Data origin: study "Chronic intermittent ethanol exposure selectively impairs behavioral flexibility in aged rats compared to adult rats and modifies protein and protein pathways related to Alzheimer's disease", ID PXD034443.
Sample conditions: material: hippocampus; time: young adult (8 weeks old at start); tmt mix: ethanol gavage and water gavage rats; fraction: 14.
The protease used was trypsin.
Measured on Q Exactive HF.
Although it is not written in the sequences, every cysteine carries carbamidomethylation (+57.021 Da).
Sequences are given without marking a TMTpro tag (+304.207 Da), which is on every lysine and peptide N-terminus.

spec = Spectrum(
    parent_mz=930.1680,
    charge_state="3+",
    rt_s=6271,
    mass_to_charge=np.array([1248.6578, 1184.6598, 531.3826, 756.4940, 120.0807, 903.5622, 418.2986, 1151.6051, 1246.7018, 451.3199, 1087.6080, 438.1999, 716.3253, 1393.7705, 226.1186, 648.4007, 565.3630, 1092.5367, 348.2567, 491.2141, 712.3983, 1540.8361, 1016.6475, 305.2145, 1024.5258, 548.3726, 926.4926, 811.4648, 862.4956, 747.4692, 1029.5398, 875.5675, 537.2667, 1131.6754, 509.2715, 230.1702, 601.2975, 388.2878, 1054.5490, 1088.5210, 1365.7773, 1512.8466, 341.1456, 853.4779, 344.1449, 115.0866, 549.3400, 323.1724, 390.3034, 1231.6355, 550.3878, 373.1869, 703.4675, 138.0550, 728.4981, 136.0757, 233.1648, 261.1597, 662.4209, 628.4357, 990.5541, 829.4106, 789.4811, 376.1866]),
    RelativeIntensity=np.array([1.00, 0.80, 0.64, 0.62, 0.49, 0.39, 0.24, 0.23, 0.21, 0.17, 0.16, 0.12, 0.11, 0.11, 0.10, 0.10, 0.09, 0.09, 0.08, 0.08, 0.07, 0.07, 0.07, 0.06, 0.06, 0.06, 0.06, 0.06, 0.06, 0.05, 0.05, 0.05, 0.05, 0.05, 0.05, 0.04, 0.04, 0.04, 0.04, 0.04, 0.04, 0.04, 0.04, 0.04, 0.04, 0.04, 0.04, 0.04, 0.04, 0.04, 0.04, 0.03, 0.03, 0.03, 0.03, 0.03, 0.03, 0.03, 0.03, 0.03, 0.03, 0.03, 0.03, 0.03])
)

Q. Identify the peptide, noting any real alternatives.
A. ILPQFLDDFFPPQDVM(+15.99)NK
Confidence in the match: 99%

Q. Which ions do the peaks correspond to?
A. 120.0807 = imm. F, 226.1186 = int(PQ), 233.1648 = int(FL-CO), 261.1597 = int(FL), 305.2145 = whole tag, 323.1724 = int(PPQ), 341.1456 = int(PQD), 344.1449 = int(LDD), 373.1869 = int(PQF), 376.1866 = int(FLD), 390.3034 = a_1, 418.2986 = b_1, 438.1999 = int(PPQD), 451.3199 = y_1, 491.2141 = int(FLDD), 531.3826 = b_2, 537.2667 = int(PPQDV), 565.3630 = y_2, 601.2975 = int(PQFLD), 628.4357 = b_3, 648.4007 = y_3-CH4SO, 712.3983 = y_3, 716.3253 = int(PQFLDD), 728.4981 = a_4, 747.4692 = y_4-CH4SO, 756.4940 = b_4, 811.4648 = y_4, 829.4106 = y_11(2+), 862.4956 = y_5-CH4SO, 875.5675 = a_5, 903.5622 = b_5, 926.4926 = y_5, 990.5541 = y_6-CH4SO, 1016.6475 = b_6, 1054.5490 = y_6, 1087.6080 = y_7-CH4SO, 1131.6754 = b_7, 1151.6051 = y_7, 1184.6598 = y_8-CH4SO, 1231.6355 = y_8-NH3, 1246.7018 = b_8, 1248.6578 = y_8, 1365.7773 = a_9, 1393.7705 = b_9, 1512.8466 = a_10, 1540.8361 = b_10